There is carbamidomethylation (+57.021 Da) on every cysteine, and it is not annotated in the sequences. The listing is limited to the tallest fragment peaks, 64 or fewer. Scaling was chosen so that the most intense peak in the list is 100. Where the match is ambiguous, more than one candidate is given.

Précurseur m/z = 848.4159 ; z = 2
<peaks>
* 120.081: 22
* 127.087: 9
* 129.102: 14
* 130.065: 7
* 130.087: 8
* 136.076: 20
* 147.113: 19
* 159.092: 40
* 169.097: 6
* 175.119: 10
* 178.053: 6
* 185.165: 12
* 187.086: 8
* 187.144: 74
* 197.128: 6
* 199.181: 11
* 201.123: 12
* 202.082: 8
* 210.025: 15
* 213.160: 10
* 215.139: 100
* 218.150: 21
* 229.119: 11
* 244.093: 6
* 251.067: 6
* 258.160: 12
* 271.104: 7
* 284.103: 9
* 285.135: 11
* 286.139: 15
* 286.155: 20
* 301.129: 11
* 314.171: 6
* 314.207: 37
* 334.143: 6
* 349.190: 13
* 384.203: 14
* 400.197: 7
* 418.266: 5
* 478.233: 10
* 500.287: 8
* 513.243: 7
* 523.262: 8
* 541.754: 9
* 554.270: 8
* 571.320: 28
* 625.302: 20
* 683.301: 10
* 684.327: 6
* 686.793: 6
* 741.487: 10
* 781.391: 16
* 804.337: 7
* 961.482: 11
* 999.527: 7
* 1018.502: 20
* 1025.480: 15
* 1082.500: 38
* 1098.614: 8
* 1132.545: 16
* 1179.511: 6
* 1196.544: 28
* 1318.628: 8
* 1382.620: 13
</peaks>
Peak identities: 215.14 = b2 | 187.14 = a2 | 159.09 = immonium W | 1082.50 = y10 | 314.21 = b3 | 1196.54 = y11 | 120.08 = immonium F | 218.15 = y2 | 286.16 = int VW | 1018.50 = y10-CH4SO | 625.30 = y5 | 147.11 = y1 | 1132.55 = y11-CH4SO | 781.39 = y7 | 1025.48 = y9 | 129.10 = y1-H2O | 1382.62 = y12 | 349.19 = y3 | 201.12 = y2-NH3 | 185.17 = int IV-CO | 258.16 = int VW-CO | 301.13 = int WN | 961.48 = y9-CH4SO | 478.23 = y4 | 683.30 = y12-NH3++ | 213.16 = int IV | 541.75 = y10++ | 500.29 = b4 | 1318.63 = y12-CH4SO | 130.09 = y1-NH3 | 400.20 = int VWN | 513.24 = y9++ | 1179.51 = y11-NH3 | 197.13 = b2-H2O
Best match: TIVWNGPM(+15.99)GVFEMAK - 0.99
PTMs: oxidation on M8; Formula: C77H118N18O21S2; Calculated mass: 1694.8160 Da; Intensity explained: 70%; Bond coverage: 11 of 14; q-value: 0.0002; Protein: Phosphoglycerate kinase (PLOB_00032916, A0ABN8NYX7); Residues: 331-345; Species: Porites lobata; Residues whose order the peaks leave open: T1-I2, P7-M8, G9-V10

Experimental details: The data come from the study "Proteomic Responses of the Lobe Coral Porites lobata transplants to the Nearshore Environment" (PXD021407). Species sampled: Porites lobata. Experimental condition: material: coral fragment; extract: host S9 post-mitochondrial protein fraction, tryptic digest. Proteins were digested with trypsin. Which instrument and fragmentation? Q Exactive and HCD.